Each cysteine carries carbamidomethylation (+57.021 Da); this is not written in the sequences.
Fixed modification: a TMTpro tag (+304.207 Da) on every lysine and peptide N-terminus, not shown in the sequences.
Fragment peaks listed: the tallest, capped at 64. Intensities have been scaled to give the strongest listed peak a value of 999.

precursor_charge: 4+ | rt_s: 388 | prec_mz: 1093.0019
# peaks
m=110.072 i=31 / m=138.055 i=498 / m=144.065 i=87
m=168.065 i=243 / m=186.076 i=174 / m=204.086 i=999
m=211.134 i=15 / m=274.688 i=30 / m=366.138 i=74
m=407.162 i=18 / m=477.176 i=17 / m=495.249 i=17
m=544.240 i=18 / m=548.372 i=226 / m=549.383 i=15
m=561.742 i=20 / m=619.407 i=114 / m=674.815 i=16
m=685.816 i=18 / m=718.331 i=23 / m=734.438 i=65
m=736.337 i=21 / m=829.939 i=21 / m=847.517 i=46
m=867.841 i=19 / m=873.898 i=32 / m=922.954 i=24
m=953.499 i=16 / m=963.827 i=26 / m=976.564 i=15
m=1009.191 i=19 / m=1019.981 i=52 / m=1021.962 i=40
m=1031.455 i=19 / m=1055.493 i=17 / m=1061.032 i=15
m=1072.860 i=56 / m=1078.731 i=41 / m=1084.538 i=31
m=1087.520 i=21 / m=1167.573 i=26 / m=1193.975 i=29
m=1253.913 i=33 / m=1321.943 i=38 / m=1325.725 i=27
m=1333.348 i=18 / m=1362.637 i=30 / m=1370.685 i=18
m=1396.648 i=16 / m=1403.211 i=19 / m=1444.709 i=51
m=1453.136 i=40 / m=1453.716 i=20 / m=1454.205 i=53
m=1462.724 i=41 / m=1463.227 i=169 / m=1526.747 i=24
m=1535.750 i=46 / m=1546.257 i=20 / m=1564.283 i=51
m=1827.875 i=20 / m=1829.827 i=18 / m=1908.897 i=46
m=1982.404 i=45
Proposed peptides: {"GTN(HexNAc5Hex3Fuc1)ESDSATTQFTTEIDAPK": "90%"}
Mods: an N-glycan of composition HexNAc5Hex3Fuc1 on N3
Formula: C167[13C]14H292N30[15N]4O88
Monoisotopic mass: 4367.9770 Da
Share of listed intensity explained: 66%
From protein: Tenascin-R (TNR, Q92752)
Position in protein: 579-598
Observed mass: 4367.978 Da
Explained peaks:
204.086 → HexNAc
138.055 → HexNAc fragment
168.065 → HexNAc-2H2O
548.372 → y2
186.076 → HexNAc-H2O
619.407 → y3
144.065 → HexNAc fragment
366.138 → HexHexNAc
734.438 → y4
1564.283 → Y2 2+
1535.750 → Y1+Fuc 2+
847.517 → y5
1462.724 → Y1 2+
274.688 → y2 2+
1325.725 → y9
1396.648 → b11
976.564 → y6

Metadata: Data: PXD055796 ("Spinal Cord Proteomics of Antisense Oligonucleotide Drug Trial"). Sample from Homo sapiens. Recorded for this sample: run type: fraction series; material: spinal cord tissue; extract: high-pH reversed-phase peptide fraction; fraction: 49. Enzyme used for proteolysis: trypsin. MS instrument: Orbitrap Astral | fragmentation: HCD.